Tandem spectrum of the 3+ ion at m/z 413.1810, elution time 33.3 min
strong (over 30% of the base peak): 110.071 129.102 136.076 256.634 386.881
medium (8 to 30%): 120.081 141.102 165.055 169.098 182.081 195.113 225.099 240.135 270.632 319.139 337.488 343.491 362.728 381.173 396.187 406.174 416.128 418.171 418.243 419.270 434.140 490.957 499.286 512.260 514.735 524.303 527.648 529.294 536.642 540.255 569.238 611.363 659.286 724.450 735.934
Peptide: (pyro)-QKYHEYSHY
Match confidence: 0.99
Mods: cyclisation to pyroglutamate on the N-terminus
Elemental formula: C58H72N14O17
Precursor mass error: +1.0 ppm
Bond coverage: 7 of 8
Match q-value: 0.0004
Protein: Protein unc-93 homolog B1 (UNC93B1, Q9H1C4)
Protein positions: 188-196
Peak identities: 182.081 y1, 319.139 y2, 406.174 y3, 569.238 y4, 418.171 y6^2+, 240.135 b2, 540.255 b4, 270.632 b4^2+, 512.260 a4, 110.071 H immonium, 136.076 Y immonium

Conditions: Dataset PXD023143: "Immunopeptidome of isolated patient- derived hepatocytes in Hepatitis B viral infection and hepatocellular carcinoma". In terms of species, the sample is from Homo sapiens. Sample conditions: extract: HLA-I bound peptides (immunoprecipitation). Undigested sample; no protease applied. The peptide ions were fragmented by HCD; the mass spectrometer was Orbitrap Fusion Lumos.